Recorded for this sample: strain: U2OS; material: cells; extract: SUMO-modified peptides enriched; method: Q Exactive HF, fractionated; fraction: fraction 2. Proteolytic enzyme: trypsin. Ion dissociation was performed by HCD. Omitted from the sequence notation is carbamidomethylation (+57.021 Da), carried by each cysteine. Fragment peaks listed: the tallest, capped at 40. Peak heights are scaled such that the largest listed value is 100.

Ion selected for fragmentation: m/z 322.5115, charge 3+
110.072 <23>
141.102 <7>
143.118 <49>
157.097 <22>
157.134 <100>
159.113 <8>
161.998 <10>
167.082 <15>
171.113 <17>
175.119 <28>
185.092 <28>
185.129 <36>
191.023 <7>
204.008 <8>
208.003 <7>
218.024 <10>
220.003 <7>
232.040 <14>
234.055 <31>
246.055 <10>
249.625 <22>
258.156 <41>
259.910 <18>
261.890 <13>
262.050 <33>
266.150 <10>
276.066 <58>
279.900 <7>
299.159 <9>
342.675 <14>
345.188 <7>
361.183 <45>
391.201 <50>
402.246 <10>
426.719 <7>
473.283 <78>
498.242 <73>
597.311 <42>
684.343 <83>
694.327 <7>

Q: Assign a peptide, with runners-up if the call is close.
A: LAPSVHGER
Estimated probability: 99%

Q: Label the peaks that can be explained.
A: 110.072 (imm(H)) | 157.097 (int. PS-CO) | 157.134 (a2) | 167.082 (int. PS-H2O) | 175.119 (y1) | 185.092 (int. PS) | 185.129 (b2) | 249.625 (y4²⁺) | 299.159 (y5²⁺) | 342.675 (y6²⁺) | 361.183 (y3) | 391.201 (y7²⁺) | 426.719 (y8²⁺) | 498.242 (y4) | 597.311 (y5) | 684.343 (y6)